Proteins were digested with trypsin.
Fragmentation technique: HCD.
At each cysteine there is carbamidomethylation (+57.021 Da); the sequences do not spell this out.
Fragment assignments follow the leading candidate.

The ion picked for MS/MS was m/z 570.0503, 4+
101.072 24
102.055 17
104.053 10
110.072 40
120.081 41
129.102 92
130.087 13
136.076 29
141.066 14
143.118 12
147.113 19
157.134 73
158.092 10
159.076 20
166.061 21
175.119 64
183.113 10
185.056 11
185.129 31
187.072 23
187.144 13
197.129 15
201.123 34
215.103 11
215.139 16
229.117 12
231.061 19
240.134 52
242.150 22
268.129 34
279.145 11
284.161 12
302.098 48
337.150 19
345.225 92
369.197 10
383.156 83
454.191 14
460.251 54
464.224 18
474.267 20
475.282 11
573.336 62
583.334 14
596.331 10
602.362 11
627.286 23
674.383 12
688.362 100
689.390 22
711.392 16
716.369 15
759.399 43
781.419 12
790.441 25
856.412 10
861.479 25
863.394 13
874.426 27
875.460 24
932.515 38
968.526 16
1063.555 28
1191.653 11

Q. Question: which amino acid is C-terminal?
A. The residue is arginine (R).

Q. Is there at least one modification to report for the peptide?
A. No reportable modification.

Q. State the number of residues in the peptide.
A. Peptide length = 21 residues.

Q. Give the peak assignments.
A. 101.072 = immonium Q; 102.055 = immonium E; 104.053 = immonium M; 157.134 = a2; 158.092 = y1-NH3; 175.119 = y1; 185.129 = b2; 302.098 = int. ADD; 345.225 = y3; 474.267 = y4; 596.331 = y11++; 602.362 = y5; 689.390 = y6; 716.369 = y13-NH3++; 781.419 = y14++; 790.441 = y7; 861.479 = y8; 875.460 = y16++; 932.515 = y9; 1063.555 = y10; 1191.653 = y11

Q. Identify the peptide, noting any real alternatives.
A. LADDLSTLQEKMAATSKEVAR
Certainty: high

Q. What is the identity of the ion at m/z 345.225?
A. At m/z 345.225: y3, corresponding to the last 3 residues (VAR), charge 1+.

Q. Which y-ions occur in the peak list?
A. y1, y3, y4, y5, y6, y7, y8, y9, y10, y11, y14 and y16.